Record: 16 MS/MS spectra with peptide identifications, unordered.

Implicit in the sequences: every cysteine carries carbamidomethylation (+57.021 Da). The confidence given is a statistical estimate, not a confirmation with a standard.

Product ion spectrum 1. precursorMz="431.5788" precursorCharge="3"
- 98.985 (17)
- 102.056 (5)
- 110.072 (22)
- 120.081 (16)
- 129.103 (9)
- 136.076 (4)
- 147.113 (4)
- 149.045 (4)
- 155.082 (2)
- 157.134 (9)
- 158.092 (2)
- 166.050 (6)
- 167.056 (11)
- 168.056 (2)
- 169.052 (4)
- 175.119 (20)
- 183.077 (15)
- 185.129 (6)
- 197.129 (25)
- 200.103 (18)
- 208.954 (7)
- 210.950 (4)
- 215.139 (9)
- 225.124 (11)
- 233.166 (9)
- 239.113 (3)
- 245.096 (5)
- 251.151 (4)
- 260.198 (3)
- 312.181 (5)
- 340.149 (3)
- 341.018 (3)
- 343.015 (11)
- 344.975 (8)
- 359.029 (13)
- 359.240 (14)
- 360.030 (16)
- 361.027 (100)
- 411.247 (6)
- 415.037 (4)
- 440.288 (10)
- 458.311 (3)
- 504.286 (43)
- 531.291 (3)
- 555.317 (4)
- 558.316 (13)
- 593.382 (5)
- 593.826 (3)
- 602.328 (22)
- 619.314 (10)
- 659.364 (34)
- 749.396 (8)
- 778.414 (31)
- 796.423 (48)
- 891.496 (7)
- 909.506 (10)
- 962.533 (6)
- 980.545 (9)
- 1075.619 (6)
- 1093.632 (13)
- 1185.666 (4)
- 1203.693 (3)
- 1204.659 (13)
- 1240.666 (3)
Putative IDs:
- AQLAIHTFVHR, very strong, 99%
Assigned peaks:
110.07	H immonium
120.08	F immonium
158.09	y1-NH3+
175.12	y1+
183.08	b2-NH3+
200.10	b2+
312.18	y2+
411.25	y3+
558.32	y4+
659.36	y5+
778.41	y6-H2O+
796.42	y6+
891.50	y7-H2O+
909.51	y7+
962.53	y8-H2O+
980.55	y8+
1075.62	y9-H2O+
1093.63	y9+
1204.66	y10-NH3+

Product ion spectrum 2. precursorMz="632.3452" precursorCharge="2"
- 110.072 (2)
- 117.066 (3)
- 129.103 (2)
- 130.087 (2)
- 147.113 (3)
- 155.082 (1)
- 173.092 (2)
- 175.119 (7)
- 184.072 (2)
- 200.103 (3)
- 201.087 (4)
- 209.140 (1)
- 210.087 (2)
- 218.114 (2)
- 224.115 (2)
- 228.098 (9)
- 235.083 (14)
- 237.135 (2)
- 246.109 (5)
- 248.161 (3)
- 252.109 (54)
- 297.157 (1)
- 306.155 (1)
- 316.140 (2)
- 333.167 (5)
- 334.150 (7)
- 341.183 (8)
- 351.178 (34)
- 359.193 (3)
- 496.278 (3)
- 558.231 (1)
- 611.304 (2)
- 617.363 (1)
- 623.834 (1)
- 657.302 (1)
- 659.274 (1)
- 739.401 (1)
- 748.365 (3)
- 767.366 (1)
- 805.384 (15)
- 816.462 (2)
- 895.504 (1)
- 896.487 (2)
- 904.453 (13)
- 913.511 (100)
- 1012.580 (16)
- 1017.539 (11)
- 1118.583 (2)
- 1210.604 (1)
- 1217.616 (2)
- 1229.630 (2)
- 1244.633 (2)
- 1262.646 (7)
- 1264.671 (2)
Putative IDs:
- NHVPAQTLIDR, very strong, 99%
Assigned peaks:
110.07	H immonium
175.12	y1+
200.10	int(AQ)
209.14	int(HV-CO)
224.12	a2+
235.08	b2-NH3+
237.14	int(HV)
252.11	b2+
297.16	int(PAQ)
333.17	b3-H2O+
334.15	b3-NH3+
351.18	b3+
617.36	y5+
623.83	precursor-NH3++
816.46	y7+
895.50	y8-H2O+
896.49	y8-NH3+
913.51	y8+
1012.58	y9+

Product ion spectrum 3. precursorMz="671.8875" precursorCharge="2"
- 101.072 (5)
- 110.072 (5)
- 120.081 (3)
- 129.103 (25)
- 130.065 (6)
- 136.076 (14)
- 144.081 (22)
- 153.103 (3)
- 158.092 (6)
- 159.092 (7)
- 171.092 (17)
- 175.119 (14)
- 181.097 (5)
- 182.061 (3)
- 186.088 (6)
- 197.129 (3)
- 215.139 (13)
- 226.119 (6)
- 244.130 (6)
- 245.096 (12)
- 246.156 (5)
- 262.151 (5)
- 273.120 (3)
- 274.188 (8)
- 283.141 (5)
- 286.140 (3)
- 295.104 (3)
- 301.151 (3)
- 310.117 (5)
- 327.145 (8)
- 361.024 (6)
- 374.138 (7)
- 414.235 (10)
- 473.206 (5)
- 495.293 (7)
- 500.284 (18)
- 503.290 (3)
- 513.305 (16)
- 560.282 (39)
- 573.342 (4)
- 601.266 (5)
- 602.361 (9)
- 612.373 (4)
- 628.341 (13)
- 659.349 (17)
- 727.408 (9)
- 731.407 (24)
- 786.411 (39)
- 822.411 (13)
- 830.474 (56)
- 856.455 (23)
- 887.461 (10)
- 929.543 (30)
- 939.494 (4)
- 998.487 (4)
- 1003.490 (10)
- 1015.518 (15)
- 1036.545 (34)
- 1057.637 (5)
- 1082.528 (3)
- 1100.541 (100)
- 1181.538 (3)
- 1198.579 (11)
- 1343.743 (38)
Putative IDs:
- LGDKVVEVTNLR, very strong, 99%
Assigned peaks:
153.10	b2-H2O+
158.09	y1-NH3+
175.12	y1+
286.14	b3+
301.15	int(GDK)
414.24	b4+
495.29	b5-H2O+
503.29	y4+
513.31	b5+
602.36	y5+
612.37	b6+
731.41	y6+
830.47	y7+
929.54	y8+
1057.64	y9+

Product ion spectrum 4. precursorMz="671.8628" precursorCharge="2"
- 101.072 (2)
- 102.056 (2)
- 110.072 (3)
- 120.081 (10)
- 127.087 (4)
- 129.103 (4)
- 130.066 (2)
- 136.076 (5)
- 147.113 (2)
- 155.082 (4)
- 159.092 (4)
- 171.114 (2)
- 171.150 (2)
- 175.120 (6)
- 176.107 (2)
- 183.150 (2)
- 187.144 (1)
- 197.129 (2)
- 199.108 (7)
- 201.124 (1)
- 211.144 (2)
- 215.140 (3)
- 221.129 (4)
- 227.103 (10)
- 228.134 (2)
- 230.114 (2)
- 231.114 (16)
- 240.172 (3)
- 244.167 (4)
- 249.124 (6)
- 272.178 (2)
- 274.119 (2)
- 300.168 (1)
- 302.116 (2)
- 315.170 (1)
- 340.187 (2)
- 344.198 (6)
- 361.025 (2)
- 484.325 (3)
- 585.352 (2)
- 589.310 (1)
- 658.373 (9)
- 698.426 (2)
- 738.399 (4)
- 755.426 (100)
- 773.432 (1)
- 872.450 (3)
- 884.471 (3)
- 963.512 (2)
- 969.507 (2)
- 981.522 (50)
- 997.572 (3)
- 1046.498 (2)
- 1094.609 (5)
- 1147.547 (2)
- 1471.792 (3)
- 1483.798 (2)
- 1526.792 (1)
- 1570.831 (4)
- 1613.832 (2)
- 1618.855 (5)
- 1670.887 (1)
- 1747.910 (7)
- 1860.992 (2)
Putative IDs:
- FTLPEPPLCLR, strong, 85%
- FTLPEPPICLR, very weak, 10%
The sequence fits with Ile and with Leu.
Assigned peaks (first sequence):
102.06	E immonium
120.08	F immonium
175.12	y1+
183.15	int(LP-CO)
187.14	int(TL-CO)
197.13	int(TL-H2O)
199.11	int(PE-CO)
211.14	int(LP)
215.14	int(TL)
221.13	a2+
227.10	int(PE)
231.11	b2-H2O+
249.12	b2+
340.19	int(LPE)
344.20	b3-H2O+
658.37	y5+
738.40	y6-NH3+
755.43	y6+
884.47	y7+
963.51	y8-H2O+
981.52	y8+
1094.61	y9+

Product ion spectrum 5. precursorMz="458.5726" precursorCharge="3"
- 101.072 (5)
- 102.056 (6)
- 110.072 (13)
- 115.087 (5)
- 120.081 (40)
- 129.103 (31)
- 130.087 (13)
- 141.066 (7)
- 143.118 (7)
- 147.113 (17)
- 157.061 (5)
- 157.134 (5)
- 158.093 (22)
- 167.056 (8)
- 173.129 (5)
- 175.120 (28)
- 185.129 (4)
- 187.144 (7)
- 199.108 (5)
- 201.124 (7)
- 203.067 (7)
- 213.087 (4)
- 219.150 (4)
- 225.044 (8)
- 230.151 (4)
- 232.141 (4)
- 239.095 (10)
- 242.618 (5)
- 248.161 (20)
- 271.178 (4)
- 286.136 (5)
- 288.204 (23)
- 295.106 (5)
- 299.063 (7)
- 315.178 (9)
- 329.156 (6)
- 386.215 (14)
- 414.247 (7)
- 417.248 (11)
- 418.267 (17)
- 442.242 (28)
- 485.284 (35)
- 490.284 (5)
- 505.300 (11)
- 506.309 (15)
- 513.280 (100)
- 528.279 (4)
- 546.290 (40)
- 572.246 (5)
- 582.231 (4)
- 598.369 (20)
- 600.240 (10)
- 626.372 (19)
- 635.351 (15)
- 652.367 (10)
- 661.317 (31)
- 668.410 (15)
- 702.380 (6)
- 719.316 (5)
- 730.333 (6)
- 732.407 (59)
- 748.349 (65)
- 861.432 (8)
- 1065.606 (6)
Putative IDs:
- RDGLALSDEEIR, very strong, 99%
Assigned peaks:
102.06	E immonium
157.13	int(LA-CO)
158.09	y1-NH3+
173.13	int(LS-CO)
175.12	y1+
185.13	int(LA)
201.12	int(LS)
203.07	int(SD)
271.18	y2-NH3+
288.20	y2+
329.16	b3+
414.25	a4+
417.25	y3+
442.24	b4+
485.28	a5+
513.28	b5+
528.28	y4-H2O+
546.29	y4+
661.32	y5+
730.33	y6-H2O+
748.35	y6+
861.43	y7+

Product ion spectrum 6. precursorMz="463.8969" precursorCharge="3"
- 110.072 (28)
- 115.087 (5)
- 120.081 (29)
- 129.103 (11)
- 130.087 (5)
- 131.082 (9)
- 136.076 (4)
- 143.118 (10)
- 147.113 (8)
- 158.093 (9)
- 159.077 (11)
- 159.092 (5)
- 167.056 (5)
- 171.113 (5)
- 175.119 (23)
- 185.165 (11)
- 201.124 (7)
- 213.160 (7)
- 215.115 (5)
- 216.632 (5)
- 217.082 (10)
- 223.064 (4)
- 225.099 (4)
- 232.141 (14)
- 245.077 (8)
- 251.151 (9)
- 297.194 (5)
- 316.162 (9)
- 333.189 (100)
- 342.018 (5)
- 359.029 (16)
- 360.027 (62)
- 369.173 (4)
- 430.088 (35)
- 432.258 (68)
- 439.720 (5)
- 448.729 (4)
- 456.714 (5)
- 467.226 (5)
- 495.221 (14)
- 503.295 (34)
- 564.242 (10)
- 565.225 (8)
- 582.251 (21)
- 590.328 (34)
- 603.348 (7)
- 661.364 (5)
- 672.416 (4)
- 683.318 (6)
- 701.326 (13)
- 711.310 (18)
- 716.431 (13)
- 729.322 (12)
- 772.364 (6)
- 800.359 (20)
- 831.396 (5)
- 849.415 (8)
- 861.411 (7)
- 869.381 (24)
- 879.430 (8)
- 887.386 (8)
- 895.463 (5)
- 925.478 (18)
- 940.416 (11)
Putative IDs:
- DELHSFASAVTGR, very strong, 99%
Assigned peaks:
110.07	H immonium
120.08	F immonium
131.08	int(AS-CO)
143.12	int(AV-CO)
158.09	y1-NH3+
159.08	int(AS)
171.11	int(AV)
175.12	y1+
201.12	int(VT)
215.12	y2-NH3+
216.63	y4++
217.08	a2+
225.10	int(HS)
232.14	y2+
245.08	b2+
251.15	int(LH)
316.16	y3-NH3+
333.19	y3+
432.26	y4+
439.72	y9-NH3++
467.23	a4+
495.22	b4+
503.30	y5+
564.24	b5-H2O+
582.25	b5+
590.33	y6+
661.36	y7+
701.33	a6+
711.31	b6-H2O+
729.32	b6+
772.36	a7+
800.36	b7+
869.38	b8-H2O+
887.39	b8+
895.46	y9+
940.42	b9-H2O+

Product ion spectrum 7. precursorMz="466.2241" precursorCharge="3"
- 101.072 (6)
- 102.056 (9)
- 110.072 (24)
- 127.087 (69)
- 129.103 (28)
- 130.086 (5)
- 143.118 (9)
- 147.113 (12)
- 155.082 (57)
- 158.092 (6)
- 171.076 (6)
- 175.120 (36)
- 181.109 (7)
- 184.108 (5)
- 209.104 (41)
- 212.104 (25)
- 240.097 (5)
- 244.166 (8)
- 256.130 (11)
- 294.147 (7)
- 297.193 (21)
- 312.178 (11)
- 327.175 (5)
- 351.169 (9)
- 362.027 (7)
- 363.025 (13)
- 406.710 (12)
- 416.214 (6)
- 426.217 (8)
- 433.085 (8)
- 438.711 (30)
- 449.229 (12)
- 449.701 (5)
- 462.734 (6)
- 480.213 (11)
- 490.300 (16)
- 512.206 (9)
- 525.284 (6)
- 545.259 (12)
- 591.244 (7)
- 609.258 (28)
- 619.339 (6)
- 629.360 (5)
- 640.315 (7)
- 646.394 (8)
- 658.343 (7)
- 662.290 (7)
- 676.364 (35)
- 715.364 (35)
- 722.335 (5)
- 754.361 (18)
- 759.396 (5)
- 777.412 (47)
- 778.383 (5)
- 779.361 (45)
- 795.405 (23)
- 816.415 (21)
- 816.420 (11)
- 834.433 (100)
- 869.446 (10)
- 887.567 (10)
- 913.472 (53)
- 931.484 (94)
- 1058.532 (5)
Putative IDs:
- QSEQGLNDNVHR, strong, 90%
Assigned peaks:
101.07	a1+
102.06	E immonium
110.07	H immonium
158.09	y1-NH3+
175.12	y1+
312.18	y2+
462.73	y8++
512.21	b5-H2O+
525.28	y4+
640.32	y5+
754.36	y6+

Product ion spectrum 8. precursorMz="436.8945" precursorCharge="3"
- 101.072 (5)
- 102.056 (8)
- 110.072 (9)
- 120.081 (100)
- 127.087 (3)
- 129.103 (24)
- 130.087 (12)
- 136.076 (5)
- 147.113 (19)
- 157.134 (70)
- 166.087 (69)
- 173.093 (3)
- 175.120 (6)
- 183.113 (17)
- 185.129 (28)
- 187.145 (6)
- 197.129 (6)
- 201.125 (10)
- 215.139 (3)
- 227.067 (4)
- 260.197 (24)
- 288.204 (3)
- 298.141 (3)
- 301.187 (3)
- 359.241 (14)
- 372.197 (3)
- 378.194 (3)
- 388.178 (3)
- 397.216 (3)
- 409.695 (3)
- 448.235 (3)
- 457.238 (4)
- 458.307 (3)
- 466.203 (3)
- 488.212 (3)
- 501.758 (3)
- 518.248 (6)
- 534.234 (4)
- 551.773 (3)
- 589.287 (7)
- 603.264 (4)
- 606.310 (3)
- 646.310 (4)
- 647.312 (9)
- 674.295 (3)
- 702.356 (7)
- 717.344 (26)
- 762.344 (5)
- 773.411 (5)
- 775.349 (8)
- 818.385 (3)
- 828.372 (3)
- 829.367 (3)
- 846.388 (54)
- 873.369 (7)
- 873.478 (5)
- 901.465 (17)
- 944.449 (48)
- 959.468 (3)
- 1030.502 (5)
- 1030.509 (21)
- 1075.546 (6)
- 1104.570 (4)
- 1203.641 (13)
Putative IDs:
- AIATAHHAQEIF, very strong, 99%
Assigned peaks:
101.07	Q immonium
102.06	E immonium
110.07	H immonium
120.08	F immonium
157.13	a2+
166.09	y1+
173.09	int(AT)
185.13	b2+
466.20	int(HAQE)
773.41	b8+
873.48	a9+
901.47	b9+
1030.51	b10+

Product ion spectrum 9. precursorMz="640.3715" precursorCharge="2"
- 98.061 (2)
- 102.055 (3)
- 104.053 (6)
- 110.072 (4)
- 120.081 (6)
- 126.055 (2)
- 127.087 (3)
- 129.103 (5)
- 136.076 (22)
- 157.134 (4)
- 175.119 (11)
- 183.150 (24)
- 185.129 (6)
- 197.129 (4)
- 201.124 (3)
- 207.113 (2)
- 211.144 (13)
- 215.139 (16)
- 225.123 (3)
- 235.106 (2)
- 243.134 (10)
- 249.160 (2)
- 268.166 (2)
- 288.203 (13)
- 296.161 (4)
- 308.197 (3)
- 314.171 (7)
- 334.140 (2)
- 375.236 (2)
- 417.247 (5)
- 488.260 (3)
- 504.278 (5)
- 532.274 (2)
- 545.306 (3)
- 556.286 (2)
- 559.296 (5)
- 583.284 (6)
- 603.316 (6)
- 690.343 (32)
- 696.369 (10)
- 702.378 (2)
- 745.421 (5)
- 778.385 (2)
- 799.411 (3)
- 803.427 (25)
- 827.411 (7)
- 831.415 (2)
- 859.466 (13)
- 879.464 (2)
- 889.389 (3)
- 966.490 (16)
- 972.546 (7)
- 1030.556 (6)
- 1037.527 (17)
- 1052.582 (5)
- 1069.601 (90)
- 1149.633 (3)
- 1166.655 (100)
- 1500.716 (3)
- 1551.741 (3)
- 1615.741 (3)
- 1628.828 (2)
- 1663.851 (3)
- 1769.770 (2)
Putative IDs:
- LPPLNSIQELR, very strong, 99%
Assigned peaks:
102.06	E immonium
175.12	y1+
183.15	a2+
201.12	int(SI)
211.14	b2+
215.14	int(EL-CO)
225.12	int(EL-H2O)
243.13	int(EL)
288.20	y2+
308.20	b3+
417.25	y3+
545.31	y4+
745.42	y6+
859.47	y7+
972.55	y8+
1052.58	y9-NH3+
1069.60	y9+
1149.63	y10-NH3+
1166.66	y10+

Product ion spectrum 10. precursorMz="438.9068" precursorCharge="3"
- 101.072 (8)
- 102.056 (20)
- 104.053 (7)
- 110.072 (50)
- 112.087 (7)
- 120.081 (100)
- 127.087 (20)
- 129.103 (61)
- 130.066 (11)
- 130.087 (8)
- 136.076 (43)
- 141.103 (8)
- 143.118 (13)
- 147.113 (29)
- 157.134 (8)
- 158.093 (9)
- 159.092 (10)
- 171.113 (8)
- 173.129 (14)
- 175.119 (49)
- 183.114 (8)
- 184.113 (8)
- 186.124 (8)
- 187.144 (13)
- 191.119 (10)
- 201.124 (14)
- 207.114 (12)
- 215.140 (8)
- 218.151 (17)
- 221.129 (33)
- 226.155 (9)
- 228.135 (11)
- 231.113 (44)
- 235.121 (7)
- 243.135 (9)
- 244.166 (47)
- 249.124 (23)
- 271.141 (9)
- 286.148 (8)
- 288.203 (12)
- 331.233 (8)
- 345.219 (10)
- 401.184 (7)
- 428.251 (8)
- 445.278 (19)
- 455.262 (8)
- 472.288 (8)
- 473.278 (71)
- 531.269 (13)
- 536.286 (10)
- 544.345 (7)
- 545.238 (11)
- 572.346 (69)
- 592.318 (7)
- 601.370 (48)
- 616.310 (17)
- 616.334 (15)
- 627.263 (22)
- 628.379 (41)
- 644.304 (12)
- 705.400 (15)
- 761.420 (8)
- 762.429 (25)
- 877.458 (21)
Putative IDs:
- DKDWVVVGATPK, very strong, 99%
Assigned peaks:
129.10	y1-H2O+
130.09	y1-NH3+
147.11	y1+
159.09	W immonium
226.16	y2-H2O+
228.14	y5-H2O++
244.17	y2+
345.22	y3+
401.18	int(DWV)
455.26	y5-H2O+
473.28	y5+
536.29	b10++
545.24	b4+
572.35	y6+
616.31	a5+
644.30	b5+

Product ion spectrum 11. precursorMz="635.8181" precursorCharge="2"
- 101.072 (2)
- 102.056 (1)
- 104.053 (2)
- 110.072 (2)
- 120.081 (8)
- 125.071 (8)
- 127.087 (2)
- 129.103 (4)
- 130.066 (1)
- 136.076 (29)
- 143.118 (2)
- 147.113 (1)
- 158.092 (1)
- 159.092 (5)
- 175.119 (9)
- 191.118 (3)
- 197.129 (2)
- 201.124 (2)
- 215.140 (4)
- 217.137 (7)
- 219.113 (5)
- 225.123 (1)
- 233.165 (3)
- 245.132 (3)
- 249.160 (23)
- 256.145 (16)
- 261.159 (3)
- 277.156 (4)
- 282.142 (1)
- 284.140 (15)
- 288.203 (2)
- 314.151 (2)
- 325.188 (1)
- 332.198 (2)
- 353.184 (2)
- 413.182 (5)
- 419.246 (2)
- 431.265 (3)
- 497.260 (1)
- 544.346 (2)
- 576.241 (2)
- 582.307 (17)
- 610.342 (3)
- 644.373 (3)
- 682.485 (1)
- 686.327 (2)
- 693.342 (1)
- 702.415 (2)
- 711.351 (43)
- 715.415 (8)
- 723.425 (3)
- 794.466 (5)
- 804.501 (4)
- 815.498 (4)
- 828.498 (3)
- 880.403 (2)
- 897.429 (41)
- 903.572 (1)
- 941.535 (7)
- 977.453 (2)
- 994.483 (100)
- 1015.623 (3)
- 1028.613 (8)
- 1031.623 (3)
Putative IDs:
- LYPWEYMLR, very strong, 99%
Assigned peaks:
102.06	E immonium
104.05	M immonium
136.08	Y immonium
158.09	y1-NH3+
159.09	W immonium
175.12	y1+
217.14	int(ML-CO)
245.13	int(ML)
249.16	a2+
256.15	int(PW-CO)
277.16	b2+
284.14	int(PW)
288.20	y2+
413.18	int(PWE)
419.25	y3+
582.31	y4+
693.34	y5-H2O+
711.35	y5+
880.40	y6-NH3+
897.43	y6+
977.45	y7-NH3+
994.48	y7+

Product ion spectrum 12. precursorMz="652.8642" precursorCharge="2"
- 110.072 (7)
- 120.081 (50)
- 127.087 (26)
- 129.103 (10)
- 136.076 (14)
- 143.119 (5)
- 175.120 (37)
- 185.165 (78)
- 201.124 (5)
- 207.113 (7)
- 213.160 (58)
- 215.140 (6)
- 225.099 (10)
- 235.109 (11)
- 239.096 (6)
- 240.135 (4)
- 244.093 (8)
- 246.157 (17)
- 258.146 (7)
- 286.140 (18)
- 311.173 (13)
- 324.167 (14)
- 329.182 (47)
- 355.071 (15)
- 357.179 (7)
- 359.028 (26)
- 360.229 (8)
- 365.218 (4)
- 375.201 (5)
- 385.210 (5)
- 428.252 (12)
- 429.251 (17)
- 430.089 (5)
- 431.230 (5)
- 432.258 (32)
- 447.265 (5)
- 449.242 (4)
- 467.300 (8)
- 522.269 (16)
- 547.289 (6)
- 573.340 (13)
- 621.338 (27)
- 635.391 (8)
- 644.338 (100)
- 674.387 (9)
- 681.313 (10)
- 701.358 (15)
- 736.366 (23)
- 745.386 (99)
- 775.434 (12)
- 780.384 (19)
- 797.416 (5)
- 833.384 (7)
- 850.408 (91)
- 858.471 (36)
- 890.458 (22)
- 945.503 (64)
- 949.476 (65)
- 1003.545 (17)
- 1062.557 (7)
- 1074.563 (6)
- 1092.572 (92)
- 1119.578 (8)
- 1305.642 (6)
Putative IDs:
- LVFSITPDASVR, very strong, 99%
Assigned peaks:
120.08	F immonium
175.12	y1+
185.17	a2+
201.12	int(SI)
207.11	int(FS-CO)
213.16	b2+
215.14	int(IT)
235.11	int(FS)
240.14	int(ASV-H2O)
258.15	int(ASV)
360.23	b3+
429.25	b4-H2O+
432.26	y4+
447.27	b4+
449.24	int(FSIT)
547.29	y5+
644.34	y6+
745.39	y7+
858.47	y8+
945.50	y9+
1074.56	y10-H2O+
1092.57	y10+

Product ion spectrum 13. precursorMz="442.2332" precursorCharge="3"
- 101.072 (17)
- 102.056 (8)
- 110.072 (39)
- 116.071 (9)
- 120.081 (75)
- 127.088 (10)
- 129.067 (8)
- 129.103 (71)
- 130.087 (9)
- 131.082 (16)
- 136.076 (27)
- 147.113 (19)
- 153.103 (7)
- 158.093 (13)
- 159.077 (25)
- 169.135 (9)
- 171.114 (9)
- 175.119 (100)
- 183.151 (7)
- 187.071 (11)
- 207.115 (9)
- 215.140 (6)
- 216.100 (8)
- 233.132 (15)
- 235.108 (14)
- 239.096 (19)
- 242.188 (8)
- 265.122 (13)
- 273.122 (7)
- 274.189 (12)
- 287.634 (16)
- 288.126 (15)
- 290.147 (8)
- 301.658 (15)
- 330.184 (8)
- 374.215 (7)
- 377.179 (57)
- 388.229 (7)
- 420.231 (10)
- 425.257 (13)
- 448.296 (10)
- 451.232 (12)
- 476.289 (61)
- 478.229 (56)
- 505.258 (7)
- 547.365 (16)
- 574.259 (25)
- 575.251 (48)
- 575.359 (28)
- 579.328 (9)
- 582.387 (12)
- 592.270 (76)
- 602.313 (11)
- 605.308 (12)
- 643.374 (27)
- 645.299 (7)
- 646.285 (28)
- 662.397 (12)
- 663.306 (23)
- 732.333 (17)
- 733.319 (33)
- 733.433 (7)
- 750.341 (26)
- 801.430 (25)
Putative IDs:
- KLSFVSANTSDR, very strong, 99%
Assigned peaks:
120.08	F immonium
131.08	int(SA-CO)
158.09	y1-NH3+
159.08	int(SA)
175.12	y1+
207.12	int(SF-CO)
216.10	int(NT)
235.11	int(SF)
242.19	b2+
273.12	y2-NH3+
287.63	y5-H2O++
288.13	y5-NH3++
290.15	y2+
377.18	y3+
448.30	a4+
476.29	b4+
478.23	y4+
547.37	a5+
574.26	y5-H2O+
575.25	y5-NH3+
575.36	b5+
592.27	y5+
645.30	y6-H2O+
646.29	y6-NH3+
662.40	b6+
663.31	y6+
732.33	y7-H2O+
733.32	y7-NH3+
733.43	b7+
750.34	y7+

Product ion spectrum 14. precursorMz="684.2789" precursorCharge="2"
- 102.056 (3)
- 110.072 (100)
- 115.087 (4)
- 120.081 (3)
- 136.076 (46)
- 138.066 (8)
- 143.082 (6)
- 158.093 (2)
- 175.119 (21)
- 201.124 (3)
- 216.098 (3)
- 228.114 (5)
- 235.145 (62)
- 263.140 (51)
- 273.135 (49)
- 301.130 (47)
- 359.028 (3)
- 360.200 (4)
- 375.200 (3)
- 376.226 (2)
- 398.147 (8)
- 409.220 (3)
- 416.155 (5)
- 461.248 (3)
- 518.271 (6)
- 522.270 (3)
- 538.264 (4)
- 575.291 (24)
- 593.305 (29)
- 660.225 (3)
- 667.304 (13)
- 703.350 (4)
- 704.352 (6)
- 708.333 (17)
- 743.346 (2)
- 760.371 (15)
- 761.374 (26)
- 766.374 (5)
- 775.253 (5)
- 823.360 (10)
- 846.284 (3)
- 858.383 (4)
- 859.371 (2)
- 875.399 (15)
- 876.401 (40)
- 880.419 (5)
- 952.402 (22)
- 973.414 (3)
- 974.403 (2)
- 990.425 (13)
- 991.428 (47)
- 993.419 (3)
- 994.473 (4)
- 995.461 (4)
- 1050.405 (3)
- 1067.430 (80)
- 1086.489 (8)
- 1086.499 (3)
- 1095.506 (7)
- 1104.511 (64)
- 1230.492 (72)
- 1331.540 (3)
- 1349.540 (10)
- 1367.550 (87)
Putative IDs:
- HYDEDDAFAER, very strong, 99%
Assigned peaks:
102.06	E immonium
110.07	H immonium
120.08	F immonium
136.08	Y immonium
158.09	y1-NH3+
175.12	y1+
273.14	a2+
301.13	b2+
375.20	y3+
398.15	b3-H2O+
416.16	b3+
522.27	y4+
575.29	y5-H2O+
593.31	y5+
660.23	b5+
708.33	y6+
775.25	b6+
823.36	y7+
846.28	b7+
952.40	y8+
1050.41	y9-NH3+
1067.43	y9+
1230.49	y10+
1367.55	precursor+

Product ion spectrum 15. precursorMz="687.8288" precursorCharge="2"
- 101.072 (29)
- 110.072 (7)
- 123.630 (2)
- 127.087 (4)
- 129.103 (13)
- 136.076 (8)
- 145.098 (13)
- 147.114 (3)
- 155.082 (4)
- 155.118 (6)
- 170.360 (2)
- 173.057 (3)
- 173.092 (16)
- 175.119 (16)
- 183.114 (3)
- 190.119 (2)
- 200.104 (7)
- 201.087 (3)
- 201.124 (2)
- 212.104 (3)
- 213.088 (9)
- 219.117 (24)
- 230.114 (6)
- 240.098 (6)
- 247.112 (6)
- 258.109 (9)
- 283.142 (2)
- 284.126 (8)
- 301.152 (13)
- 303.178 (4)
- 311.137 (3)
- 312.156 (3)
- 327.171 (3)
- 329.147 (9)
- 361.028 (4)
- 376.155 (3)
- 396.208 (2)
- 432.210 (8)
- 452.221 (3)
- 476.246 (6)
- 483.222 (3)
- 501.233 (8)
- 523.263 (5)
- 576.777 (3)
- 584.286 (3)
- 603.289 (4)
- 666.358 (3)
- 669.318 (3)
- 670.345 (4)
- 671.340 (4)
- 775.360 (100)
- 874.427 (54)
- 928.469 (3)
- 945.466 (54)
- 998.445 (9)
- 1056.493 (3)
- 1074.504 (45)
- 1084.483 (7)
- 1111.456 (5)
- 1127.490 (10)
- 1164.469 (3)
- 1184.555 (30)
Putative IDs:
- TAQEAVSPDETAR, very strong, 99%
Assigned peaks:
101.07	Q immonium
145.10	a2+
155.08	b2-H2O+
173.09	b2+
175.12	y1+
200.10	int(AQ)
201.09	int(EA)
213.09	int(PD)
230.11	int(QE-CO)
240.10	int(QE-H2O)
258.11	int(QE)
283.14	b3-H2O+
284.13	b3-NH3+
301.15	b3+
311.14	int(AQE-H2O)
329.15	int(AQE)
476.25	y4+
483.22	b5-H2O+
501.23	b5+
669.32	b7-H2O+
775.36	y7+
874.43	y8+
945.47	y9+
1056.49	y10-H2O+
1074.50	y10+
1184.56	y11-H2O+

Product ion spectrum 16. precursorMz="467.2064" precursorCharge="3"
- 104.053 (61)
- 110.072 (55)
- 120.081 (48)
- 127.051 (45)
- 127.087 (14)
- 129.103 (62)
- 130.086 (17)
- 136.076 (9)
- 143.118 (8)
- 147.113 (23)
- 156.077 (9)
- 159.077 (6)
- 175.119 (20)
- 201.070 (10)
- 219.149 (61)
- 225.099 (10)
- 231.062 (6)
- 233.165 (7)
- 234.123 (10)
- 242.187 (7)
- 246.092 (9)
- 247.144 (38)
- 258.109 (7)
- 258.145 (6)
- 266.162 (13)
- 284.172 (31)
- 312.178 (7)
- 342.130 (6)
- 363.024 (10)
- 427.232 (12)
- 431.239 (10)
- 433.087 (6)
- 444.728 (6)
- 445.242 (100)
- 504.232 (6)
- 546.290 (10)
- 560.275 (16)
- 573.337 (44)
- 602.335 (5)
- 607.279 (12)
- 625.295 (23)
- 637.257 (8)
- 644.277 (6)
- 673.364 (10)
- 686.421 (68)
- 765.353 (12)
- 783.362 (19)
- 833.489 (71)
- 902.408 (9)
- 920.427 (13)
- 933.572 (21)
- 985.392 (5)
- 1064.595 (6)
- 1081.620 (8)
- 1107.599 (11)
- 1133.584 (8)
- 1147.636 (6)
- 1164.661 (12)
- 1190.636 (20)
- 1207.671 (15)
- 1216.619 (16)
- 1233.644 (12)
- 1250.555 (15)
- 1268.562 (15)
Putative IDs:
- MNFSHGTPEDHK, very strong, 99%
Assigned peaks:
104.05	M immonium
110.07	H immonium
120.08	F immonium
129.10	y1-H2O+
130.09	y1-NH3+
147.11	y1+
246.09	b2+
266.16	y2-H2O+
284.17	y2+
342.13	int(PED)
504.23	y9++
607.28	y5-H2O+
625.30	y5+
765.35	y7-H2O+
783.36	y7+
902.41	y8-H2O+
920.43	y8+
1250.56	y11-H2O+
1268.56	y11+

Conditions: organism=Enterobacter cloacae. Enzymatic digestion was performed using trypsin. The instrument used was Q Exactive Plus. Fragment peaks have been charge-reduced to 1+ wherever their charge could be determined.